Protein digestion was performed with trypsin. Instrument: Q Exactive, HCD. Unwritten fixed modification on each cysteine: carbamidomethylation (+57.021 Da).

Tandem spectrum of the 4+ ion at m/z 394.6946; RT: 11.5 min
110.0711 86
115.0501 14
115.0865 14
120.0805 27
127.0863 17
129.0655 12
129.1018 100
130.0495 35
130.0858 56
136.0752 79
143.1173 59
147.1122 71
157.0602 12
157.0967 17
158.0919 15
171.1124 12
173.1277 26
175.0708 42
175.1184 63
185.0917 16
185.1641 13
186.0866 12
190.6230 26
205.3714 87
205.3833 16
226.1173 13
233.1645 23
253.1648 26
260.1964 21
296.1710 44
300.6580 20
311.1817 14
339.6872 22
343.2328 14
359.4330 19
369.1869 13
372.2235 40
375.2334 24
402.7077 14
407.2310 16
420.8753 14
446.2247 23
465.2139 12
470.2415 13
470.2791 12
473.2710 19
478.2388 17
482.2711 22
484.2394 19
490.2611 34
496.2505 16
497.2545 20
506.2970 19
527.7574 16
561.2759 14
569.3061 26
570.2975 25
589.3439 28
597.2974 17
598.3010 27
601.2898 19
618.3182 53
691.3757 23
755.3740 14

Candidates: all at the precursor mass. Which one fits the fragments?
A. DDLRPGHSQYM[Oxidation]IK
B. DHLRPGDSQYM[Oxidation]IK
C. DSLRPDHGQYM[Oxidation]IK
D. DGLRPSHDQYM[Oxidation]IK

Chosen: C (DSLRPDHGQYM[Oxidation]IK).

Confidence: 0.99
Explained peaks: y1+ (147.1122) | y2+ (260.1964) | y3+ (407.2310) | y4+ (570.2975) | y6+ (755.3740) | y10+++ (420.8753) | b5+ (569.3061) | y1-H2O+ (129.1018) | y1-NH3+ (130.0858) | y3-CH4SO+ (343.2328) | y4-CH4SO+ (506.2970) | y6-CH4SO+ (691.3757) | a2+ (175.0708) | int RPD (369.1869) | int LRPD (482.2711) | imm. H (110.0711) | imm. Y (136.0752)